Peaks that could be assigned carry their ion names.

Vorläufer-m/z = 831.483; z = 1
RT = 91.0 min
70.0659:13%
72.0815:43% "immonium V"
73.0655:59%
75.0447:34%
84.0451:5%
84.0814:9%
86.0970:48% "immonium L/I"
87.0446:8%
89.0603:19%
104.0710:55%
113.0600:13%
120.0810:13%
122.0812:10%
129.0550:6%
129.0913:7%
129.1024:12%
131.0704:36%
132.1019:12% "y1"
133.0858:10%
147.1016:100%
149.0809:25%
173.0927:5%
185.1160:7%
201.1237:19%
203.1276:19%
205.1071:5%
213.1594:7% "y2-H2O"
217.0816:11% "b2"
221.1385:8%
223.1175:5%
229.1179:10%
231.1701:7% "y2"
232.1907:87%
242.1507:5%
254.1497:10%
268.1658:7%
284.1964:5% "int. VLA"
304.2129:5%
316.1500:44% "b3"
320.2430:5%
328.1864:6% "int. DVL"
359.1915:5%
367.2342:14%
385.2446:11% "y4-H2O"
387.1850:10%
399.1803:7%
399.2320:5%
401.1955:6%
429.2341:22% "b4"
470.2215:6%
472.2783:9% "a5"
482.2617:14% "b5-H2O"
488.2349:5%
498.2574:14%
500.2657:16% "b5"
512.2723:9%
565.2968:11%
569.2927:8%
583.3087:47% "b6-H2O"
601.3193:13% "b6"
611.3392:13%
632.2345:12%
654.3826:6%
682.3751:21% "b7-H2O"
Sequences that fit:
1) TDVLATVL - 99%
Formula: C37H66N8O13
Explained intensity: 31%
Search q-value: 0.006
Source protein: AP-2 complex subunit alpha-1 (AP2A1, O95782)
Species: Homo sapiens
Stretches of unproven order: T1-D2

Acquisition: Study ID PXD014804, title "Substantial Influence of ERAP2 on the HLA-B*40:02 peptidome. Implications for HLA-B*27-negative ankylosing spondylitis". Organism: Homo sapiens. Conditions of this sample: strain: HMy2.C1R transfected with HLA-B*40:02; material: B lymphoblastoid cells; extract: HLA class I-bound peptides (W6/32 immunoaffinity, acid elution). No protease step here; the peptides were measured undigested. The spectra come from Q Exactive, and fragmentation was by HCD.